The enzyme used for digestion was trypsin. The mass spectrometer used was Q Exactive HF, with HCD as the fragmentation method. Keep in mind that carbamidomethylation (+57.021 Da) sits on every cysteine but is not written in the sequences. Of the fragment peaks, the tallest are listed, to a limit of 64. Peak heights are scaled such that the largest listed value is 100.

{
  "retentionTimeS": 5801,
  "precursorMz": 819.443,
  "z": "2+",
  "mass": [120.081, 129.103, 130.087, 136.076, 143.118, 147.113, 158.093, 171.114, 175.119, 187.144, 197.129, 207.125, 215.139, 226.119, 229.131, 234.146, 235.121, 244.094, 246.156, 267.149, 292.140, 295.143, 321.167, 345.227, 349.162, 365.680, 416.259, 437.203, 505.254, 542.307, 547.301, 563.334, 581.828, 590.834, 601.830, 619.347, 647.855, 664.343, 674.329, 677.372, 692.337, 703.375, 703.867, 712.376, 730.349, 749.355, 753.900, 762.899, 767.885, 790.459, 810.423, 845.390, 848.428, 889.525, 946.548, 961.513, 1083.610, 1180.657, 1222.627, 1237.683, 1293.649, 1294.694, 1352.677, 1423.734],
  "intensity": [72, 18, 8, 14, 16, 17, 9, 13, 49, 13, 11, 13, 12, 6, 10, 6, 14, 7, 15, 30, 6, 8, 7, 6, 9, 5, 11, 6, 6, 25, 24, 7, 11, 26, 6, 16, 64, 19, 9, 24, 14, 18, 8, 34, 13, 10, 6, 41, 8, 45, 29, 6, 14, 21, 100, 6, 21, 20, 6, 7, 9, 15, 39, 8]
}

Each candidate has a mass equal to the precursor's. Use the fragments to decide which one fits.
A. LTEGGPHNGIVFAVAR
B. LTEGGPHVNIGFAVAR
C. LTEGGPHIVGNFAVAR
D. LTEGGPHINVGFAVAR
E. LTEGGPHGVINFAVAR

The answer is E.

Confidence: confident
Peak assignments: 120.081 (immonium F), 143.118 (internal AV-CO), 158.093 (y(1)-NH3+), 171.114 (internal AV), 175.119 (y(1)+), 187.144 (a(2)+), 197.129 (b(2)-H2O+), 207.125 (internal PH-CO), 215.139 (b(2)+), 229.131 (y(2)-NH3+), 235.121 (internal PH), 244.094 (internal EGG), 246.156 (y(2)+), 292.140 (internal GPH), 345.227 (y(3)+), 349.162 (internal GGPH), 416.259 (y(4)+), 542.307 (y(10)++), 563.334 (y(5)+), 590.834 (y(11)++), 619.347 (y(12)++), 647.855 (y(13)++), 664.343 (a(7)+), 674.329 (b(7)-H2O+), 677.372 (y(6)+), 692.337 (b(7)+), 703.375 (y(14)-H2O++), 703.867 (y(14)-NH3++), 712.376 (y(14)++), 749.355 (b(8)+), 753.900 (y(15)-H2O++), 762.899 (y(15)++), 790.459 (y(7)+), 848.428 (b(9)+), 889.525 (y(8)+), 946.548 (y(9)+), 961.513 (b(10)+), 1083.610 (y(10)+), 1180.657 (y(11)+), 1222.627 (b(12)+), 1237.683 (y(12)+), 1293.649 (b(13)+), 1294.694 (y(13)+), 1423.734 (y(14)+)